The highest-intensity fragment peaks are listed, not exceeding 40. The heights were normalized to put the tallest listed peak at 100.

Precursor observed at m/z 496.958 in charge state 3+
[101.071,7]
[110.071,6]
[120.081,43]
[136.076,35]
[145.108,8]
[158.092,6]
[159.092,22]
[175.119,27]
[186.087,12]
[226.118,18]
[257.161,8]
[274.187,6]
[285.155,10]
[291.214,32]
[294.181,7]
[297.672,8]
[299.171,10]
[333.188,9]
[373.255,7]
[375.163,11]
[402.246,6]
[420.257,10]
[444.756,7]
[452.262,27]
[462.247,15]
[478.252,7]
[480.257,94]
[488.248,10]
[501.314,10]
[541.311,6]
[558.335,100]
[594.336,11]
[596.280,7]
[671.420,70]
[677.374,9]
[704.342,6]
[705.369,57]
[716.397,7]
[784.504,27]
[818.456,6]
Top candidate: [iTRAQ4plex]-TSFPQILGQVVR [99%]
Formula: C65[13C]3H113N18[15N]O18
Calculated mass: 1487.8582 Da
Matched intensity: 76%
Bond coverage: 9 of 11
Source protein: GPI inositol-deacylase (Pgap1, Q3UUQ7)
Residues: 581-592
Protein's organism: Mus musculus
Measured neutral mass: 1487.852 Da
Explained peaks:
ion	m/z
imm(Q)	101.071
imm(F)	120.081
tag ion	145.108
y1-NH3	158.092
y1	175.119
int(GQ)	186.087
int(PQ)	226.118
y2-NH3	257.161
y2	274.187
int(GQV)	285.155
int(LGQ)	299.171
b2	333.188
y3	373.255
a3	452.262
b3-H2O	462.247
b3	480.257
y4	501.314
y5-NH3	541.311
y5	558.335
y6	671.420
a5	677.374
b5	705.369
y7	784.504
b6	818.456

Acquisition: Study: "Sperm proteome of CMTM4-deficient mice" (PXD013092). The specimen is from Mus musculus. Sample conditions: material: sperm; itraq mix: Cmtm4 knockout and wild type. The digestion used trypsin. Spectrometer: Q Exactive.